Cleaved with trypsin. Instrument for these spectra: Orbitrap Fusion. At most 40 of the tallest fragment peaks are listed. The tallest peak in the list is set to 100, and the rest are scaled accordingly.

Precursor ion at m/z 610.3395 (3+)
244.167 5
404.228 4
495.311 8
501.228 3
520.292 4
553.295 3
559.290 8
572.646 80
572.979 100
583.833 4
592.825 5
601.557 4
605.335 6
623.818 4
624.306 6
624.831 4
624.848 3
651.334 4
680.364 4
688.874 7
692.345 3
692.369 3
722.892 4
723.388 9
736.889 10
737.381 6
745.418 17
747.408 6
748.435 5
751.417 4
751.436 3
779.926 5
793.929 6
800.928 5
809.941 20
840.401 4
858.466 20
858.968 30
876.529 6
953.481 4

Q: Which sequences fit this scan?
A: LPELEEEIKFMLIPK
Probability correct: 0.99
Also possible: none

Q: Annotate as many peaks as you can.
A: 572.98 is y14^3 isotope; 572.65 is y14^3; 858.97 is y14^2 isotope; 858.47 is y14^2; 809.94 is y13^2; 745.42 is y12^2; 736.89 is b12^2; 495.31 is y8^2; 688.87 is y11^2; 876.53 is y7; 748.44 is y6; 244.17 is y2; 800.93 is y13-18^2; 953.48 is b8; 520.29 is internal-IKFM; 680.36 is y11-17^2; 840.40 is b7